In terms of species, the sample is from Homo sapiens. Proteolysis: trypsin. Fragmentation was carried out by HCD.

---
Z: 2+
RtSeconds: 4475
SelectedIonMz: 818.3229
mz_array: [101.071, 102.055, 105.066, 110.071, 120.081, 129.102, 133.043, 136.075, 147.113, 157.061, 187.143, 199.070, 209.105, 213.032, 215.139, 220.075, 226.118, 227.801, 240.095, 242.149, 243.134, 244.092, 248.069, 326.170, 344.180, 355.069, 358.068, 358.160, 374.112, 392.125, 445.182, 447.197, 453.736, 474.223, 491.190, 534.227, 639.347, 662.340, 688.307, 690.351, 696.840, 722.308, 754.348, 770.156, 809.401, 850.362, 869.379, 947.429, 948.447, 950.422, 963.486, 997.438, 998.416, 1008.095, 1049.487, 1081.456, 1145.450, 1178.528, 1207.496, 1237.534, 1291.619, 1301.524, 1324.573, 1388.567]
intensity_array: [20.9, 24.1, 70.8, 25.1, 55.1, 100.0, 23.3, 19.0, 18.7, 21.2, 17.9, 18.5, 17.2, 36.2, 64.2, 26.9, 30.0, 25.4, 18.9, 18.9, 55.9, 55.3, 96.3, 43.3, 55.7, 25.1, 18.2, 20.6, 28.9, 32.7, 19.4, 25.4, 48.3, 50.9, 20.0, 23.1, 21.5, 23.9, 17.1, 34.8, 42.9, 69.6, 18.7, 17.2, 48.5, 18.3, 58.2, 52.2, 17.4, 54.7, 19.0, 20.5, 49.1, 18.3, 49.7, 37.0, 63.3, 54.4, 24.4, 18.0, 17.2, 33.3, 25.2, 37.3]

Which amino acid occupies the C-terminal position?
Tyrosine (Y).

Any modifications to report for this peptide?
Yes, it carries carbamidomethylation on C2 and oxidation on M6.

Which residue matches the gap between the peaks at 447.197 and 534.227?
The peaks are 87.030 apart, matching serine (S) with residue mass 87.032.

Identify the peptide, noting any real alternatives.
SC[Carbamidomethyl]SGVM[Oxidation]EFSTSGHAY (confidence 0.99)

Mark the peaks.
imm E: 102.055
imm H: 110.071
imm F: 120.081
imm C(cam): 133.043
imm Y: 136.075
a2: 220.075
b2: 248.069
b4-H2O: 374.112
b4: 392.125
y4: 447.197
b5: 491.190
y5: 534.227
y7: 722.308
y8: 869.379
y9: 998.416
y10-CH4SO: 1081.456
y10: 1145.450
y13-CH4SO: 1324.573
y13: 1388.567

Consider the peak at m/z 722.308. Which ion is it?
Ion y7 is the peak at m/z 722.308: the last 7 residues (STSGHAY), charge 1+.

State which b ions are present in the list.
b2, b4 and b5.